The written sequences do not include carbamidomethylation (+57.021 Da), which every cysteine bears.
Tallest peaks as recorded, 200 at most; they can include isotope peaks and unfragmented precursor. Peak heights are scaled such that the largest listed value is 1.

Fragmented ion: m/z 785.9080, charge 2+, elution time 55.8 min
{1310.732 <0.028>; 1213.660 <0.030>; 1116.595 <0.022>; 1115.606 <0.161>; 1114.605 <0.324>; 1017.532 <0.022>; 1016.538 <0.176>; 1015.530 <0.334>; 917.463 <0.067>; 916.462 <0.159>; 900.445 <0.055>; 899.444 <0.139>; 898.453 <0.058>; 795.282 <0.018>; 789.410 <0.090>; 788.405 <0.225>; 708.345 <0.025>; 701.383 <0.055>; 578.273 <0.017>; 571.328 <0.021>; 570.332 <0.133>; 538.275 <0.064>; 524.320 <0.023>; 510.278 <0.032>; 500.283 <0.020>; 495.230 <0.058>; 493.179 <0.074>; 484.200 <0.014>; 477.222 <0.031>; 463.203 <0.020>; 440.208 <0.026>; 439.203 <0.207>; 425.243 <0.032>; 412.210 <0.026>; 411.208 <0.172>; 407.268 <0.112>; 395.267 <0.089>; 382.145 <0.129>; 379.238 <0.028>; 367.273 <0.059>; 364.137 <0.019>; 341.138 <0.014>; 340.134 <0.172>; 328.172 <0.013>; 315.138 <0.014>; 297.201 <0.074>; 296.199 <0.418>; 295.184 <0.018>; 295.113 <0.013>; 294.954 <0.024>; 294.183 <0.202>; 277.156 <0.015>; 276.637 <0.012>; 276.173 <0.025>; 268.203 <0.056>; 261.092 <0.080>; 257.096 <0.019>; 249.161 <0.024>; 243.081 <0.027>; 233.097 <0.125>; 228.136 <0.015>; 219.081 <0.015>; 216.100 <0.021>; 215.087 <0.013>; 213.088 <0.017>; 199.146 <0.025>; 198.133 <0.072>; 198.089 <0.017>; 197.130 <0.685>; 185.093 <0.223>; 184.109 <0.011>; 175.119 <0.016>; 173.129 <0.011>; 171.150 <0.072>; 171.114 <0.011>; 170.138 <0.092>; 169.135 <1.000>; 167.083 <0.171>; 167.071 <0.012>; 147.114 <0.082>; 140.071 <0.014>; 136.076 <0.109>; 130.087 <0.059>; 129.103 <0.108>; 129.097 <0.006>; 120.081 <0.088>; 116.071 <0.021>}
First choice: Q(deam)MPVVVQSMYIFK [99%]
Formula: C73H115N15O19S2
Source protein: Phytanoyl-CoA dioxygenase domain-containing protein 1 (PHYHD1, Q5SRE7)
Protein positions: 133-145
Organism: Homo sapiens
Observed mass: 1569.801 Da
Fragment matches:
* 120.08 = immonium F
* 129.10 = y1-H2O+
* 130.09 = y1-NH3+
* 136.08 = immonium Y
* 147.11 = y1+
* 169.14 = int(PV-CO)
* 170.14 = int(PV-CO) iso1
* 171.15 = int(VV-CO)
* 197.13 = int(PV)
* 198.09 = int(QS-H2O)
* 198.13 = int(PV) iso1
* 199.15 = int(VV)
* 216.10 = int(QS)
* 219.08 = int(SM)
* 228.14 = int(VQ)
* 233.10 = a2+
* 243.08 = b2-H2O+
* 261.09 = b2+
* 276.17 = y2-H2O+
* 277.16 = y2-NH3+
* 294.18 = y2+
* 295.11 = int(MY)
* 295.18 = y2+ iso1
* 296.20 = int(PVV)
* 297.20 = int(PVV) iso1
* 328.17 = int(MPV)
* 340.13 = b3-H2O+
* 341.14 = b3-H2O+ iso1
* 364.14 = int(SMY-H2O)
* 382.15 = int(SMY)
* 395.27 = int(PVVV)
* 407.27 = y3+
* 439.20 = b4-H2O+
* 440.21 = b4-H2O+ iso1
* 495.23 = int(SMYI)
* 538.28 = b5-H2O+
* 570.33 = y4+
* 788.41 = y6+
* 789.41 = y6+ iso1
* 898.45 = y7-H2O+
* 899.44 = y7-NH3+
* 900.45 = y7-NH3+ iso1
* 916.46 = y7+
* 917.46 = y7+ iso1
* 1015.53 = y8+
* 1016.54 = y8+ iso1
* 1114.61 = y9+
* 1115.61 = y9+ iso1
* 1213.66 = y10+
* 1310.73 = y11+

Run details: The sample is from Homo sapiens. Note that fragmentation was by HCD.